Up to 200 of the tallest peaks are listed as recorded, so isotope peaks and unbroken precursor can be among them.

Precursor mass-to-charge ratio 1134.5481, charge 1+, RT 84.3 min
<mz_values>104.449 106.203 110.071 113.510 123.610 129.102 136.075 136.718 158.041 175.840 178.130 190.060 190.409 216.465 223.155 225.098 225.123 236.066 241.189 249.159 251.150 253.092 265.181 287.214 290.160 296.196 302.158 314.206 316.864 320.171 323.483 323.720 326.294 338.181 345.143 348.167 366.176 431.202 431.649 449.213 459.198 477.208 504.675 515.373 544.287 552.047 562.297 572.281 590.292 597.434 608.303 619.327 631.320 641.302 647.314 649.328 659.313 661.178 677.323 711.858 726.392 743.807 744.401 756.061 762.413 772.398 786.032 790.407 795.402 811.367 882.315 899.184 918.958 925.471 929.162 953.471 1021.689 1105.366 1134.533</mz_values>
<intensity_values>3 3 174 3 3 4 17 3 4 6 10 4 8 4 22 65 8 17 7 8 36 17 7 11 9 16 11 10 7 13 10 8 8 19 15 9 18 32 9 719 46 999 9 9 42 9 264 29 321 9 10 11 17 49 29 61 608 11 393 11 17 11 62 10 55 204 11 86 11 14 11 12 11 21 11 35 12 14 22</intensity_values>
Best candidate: [Gln->pyro-Glu]-QLDHLSLYY (0.99)
Formula: C54H75N11O16
Monoisotopic mass: 1133.5393 Da
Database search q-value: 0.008
Protein match: Electroneutral sodium bicarbonate exchanger 1 (SLC4A8, Q2Y0W8)
Protein positions: 627-635
Organism: Homo sapiens
Ions assigned: 345.143 -> y2 +YY, 795.402 -> y6, 225.123 -> b2 +[Gln->pyro-Glu]-QL, 477.208 -> b4 +DH, 590.292 -> b5 +L, 677.323 -> b6 +S, 790.407 -> b7 +L, 953.471 -> b8 +Y, 459.198 -> b4-H2O, 572.281 -> b5-H2O, 659.313 -> b6-H2O, 772.398 -> b7-H2O, 449.213 -> a4, 562.297 -> a5, 649.328 -> a6, 762.413 -> a7, 925.471 -> a8, 223.155 -> internal HL-CO, 225.098 -> internal DH-CO, 251.150 -> internal HL, 253.092 -> internal DH, 296.196 -> internal LSL-H2O, 314.206 -> internal LSL, 320.171 -> internal HLS-H2O, 338.181 -> internal HLS, 366.176 -> internal LDH, 110.071 -> immonium H, 136.075 -> immonium Y

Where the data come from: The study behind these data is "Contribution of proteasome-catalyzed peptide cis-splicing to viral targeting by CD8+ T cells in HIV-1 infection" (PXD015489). The sample was sourced from Homo sapiens. The sample: strain: C8166; material: T cell line cells; treatment: uninfected; extract: HLA class I-bound peptides (W6/32 immunoprecipitation). The peptides were measured without protease digestion. Spectra were acquired on Orbitrap Fusion Lumos.